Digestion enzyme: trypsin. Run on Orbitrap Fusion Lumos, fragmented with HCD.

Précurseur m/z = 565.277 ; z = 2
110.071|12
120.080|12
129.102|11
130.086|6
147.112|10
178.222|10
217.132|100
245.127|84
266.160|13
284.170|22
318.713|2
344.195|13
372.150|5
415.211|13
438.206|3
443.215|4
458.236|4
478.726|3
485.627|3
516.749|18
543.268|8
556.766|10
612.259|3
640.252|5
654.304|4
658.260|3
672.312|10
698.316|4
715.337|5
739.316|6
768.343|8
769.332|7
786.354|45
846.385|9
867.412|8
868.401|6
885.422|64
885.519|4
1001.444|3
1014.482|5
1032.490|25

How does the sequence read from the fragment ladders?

The precursor sits at m/z 565.277 with charge 2+, so the neutral mass is 1128.539 Da.

y series, C-terminal end first, starting from the mass of water plus a proton (19.018):
y1 147.112: +128.094 = K
y2 284.170: +137.058 = H
y3 415.211: +131.041 = M
y4 543.268: +128.057 = Q
y5 672.312: +129.044 = E
y6 786.354: +114.042 = N
y7 885.422: +99.068 = V
y8 1032.490: +147.068 = F
Beyond the last y ion, up to the whole peptide (MH+): 97.06 = P

We read the b series from the N-terminus, starting from a proton (1.007):
b2 245.127: +244.120 = possibly F + P, or L/I + M (order not shown)
b3 344.195: +99.068 = V
b4 458.236: +114.041 = N
b6 715.337: +257.101 = possibly A + W, or C(+57.02) + P, or E + Q (order not shown)
b7 846.385: +131.048 = M
Last b ion to whole peptide (MH+, less water): 265.15 = possibly H + K (order not shown)

The matched peptide reads PFVNEQMHK and has a calculated mass of 1128.539 Da.

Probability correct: 0.99
Fragment assignments: H immonium at 110.07, F immonium at 120.08, y1-H2O+ at 129.10, y1-NH3+ at 130.09, y1+ at 147.11, a2+ at 217.13, b2+ at 245.13, y2-H2O+ at 266.16, y2+ at 284.17, b3+ at 344.20, internal-NEQ at 372.15, y3+ at 415.21, y7++ at 443.22, b4+ at 458.24, y8++ at 516.75, y4+ at 543.27, p-NH3++ at 556.77, y5-H2O+ at 654.30, y5+ at 672.31, b6-NH3+ at 698.32, b6+ at 715.34, y6-H2O+ at 768.34, y6-NH3+ at 769.33, y6+ at 786.35, b7+ at 846.39, y7-H2O+ at 867.41, y7-NH3+ at 868.40, y7+ at 885.42, y8-H2O+ at 1014.48, y8+ at 1032.49